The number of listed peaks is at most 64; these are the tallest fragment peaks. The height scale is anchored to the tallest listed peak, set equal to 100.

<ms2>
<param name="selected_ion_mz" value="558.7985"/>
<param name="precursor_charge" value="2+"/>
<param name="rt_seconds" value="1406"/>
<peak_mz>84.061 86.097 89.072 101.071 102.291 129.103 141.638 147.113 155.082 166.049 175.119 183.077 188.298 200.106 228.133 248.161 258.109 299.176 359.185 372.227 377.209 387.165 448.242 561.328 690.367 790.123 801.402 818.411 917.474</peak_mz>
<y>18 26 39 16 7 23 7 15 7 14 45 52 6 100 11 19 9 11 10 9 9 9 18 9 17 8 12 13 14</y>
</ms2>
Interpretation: AQVQEIAETK
Probability correct: 99%
Molecular formula: C47H81N13O18 | Monoisotopic mass: 1115.5823 Da | Intensity explained: 65% | Backbone bonds with an ion: 8 of 9 | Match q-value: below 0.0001 | From protein: Large ribosomal subunit protein uL11 (rplK, Q97RZ6) | Residues: 103-112 | Species: Streptococcus pneumoniae
Ions assigned: y1 at 147.113, y2 at 248.161, y3 at 377.209, y4 at 448.242, y5 at 561.328, y6 at 690.367, y7 at 818.411, b2 at 200.106, b3 at 299.176, y1-H2O at 129.103, y3-H2O at 359.185, y7-NH3 at 801.402, b2-NH3 at 183.077, internal-QE at 258.109, immonium L/I at 86.097, immonium Q at 101.071

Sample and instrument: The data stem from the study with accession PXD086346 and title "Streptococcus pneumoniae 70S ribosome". The origin of the sample is Streptococcus pneumoniae TIGR4. Conditions of this sample: strain: TIGR4; material: purified 70S ribosome; genotype: wild type; extract: in-gel trypsin digest, three gel slices. Proteolytic enzyme: trypsin. Acquired on Q Exactive HF.